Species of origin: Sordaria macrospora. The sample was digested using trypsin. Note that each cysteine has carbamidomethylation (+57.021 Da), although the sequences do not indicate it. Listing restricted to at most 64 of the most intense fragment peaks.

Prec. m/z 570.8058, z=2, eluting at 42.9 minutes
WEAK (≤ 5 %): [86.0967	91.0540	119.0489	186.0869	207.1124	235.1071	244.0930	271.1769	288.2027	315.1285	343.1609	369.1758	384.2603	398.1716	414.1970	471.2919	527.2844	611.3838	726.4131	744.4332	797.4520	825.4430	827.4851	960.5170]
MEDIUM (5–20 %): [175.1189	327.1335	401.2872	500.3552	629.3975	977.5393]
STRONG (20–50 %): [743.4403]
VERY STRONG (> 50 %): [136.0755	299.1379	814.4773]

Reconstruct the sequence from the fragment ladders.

The precursor's neutral mass is 1139.597 Da, given m/z 570.8058 and charge 2+.

Take water plus a proton (19.018) as the start and read the y series from the C-terminus:
y1 175.1189: +156.1011 = R
y2 288.2027: +113.0838 = L/I
y3 401.2872: +113.0845 = L/I
y4 500.3552: +99.0680 = V
y5 629.3975: +129.0423 = E
y6 743.4403: +114.0428 = N
y7 814.4773: +71.0370 = A
y8 977.5393: +163.0620 = Y
Last y ion to whole peptide (MH+): 163.07 = Y

b series, read from the N-terminus, starting from a proton (1.007):
b2 327.1335: +326.1262 = perhaps Y + Y
b3 398.1716: +71.0381 = A

Sequence matched: YYANEVLLR (theoretical mass 1139.598 Da). These steps cannot tell L from I.

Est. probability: 0.99
Peaks accounted for: 86.10 imm(L/I), 136.08 imm(Y), 175.12 y1, 186.09 AN internal, 207.11 YA-CO internal, 235.11 YA internal, 244.09 NE internal, 271.18 y2-NH3, 288.20 y2, 299.14 a2, 315.13 ANE internal, 327.13 b2, 343.16 NEV internal, 384.26 y3-NH3, 398.17 b3, 401.29 y3, 414.20 ANEV internal, 500.36 y4, 611.38 y5-H2O, 629.40 y5, 726.41 y6-NH3, 743.44 y6, 797.45 y7-NH3, 814.48 y7, 960.52 y8-NH3, 977.54 y8